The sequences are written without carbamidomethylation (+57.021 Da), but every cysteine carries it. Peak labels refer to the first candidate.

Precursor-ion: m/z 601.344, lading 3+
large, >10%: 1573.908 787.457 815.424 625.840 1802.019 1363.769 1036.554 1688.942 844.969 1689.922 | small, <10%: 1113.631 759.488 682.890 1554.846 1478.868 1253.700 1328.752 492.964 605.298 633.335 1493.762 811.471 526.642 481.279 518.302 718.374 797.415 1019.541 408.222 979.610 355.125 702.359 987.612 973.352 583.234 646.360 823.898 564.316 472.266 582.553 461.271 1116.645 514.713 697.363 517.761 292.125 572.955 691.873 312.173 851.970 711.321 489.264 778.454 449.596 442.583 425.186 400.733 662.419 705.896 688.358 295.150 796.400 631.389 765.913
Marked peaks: y7++ 408.222; y8++ 472.266; y5+ 605.298; y11++ 625.840; int(PLLHGI) 631.389; y6+ 718.374; y14-H2O++ 778.454; y14++ 787.457; y7-H2O+ 797.415; y7+ 815.424; y15++ 844.969; b9+ 987.612; y10+ 1113.631; y12+ 1363.769; b14+ 1554.846; y14+ 1573.908; y15+ 1688.942; parent+ 1802.019
Match: IDPLLHGIKPIENNTK (very high, 99%)
Modifications: none | Molecular formula: C81H136N22O24 | Calculated monoisotopic mass: 1801.0098 Da | Share of listed intensity explained: 65% | From protein: PrgI family protein (SAMN05444388_11241, A0A1M5TU18) | Residues: 7-22 | Protein's organism: Flavobacterium johnsoniae | Neutral mass: 1801.010 Da | Peptide ends: one end was not made by the enzyme | Order not fixed by the main ion series: P3-L4, G7-I8, E12-N14, T15-K16

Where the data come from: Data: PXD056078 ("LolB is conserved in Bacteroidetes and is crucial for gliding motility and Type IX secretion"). Sample species: Flavobacterium johnsoniae. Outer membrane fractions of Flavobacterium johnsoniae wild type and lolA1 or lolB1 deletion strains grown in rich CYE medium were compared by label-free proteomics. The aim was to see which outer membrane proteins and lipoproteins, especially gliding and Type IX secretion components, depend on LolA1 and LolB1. Protein digestion was performed with trypsin. The spectra were recorded on timsTOF Pro.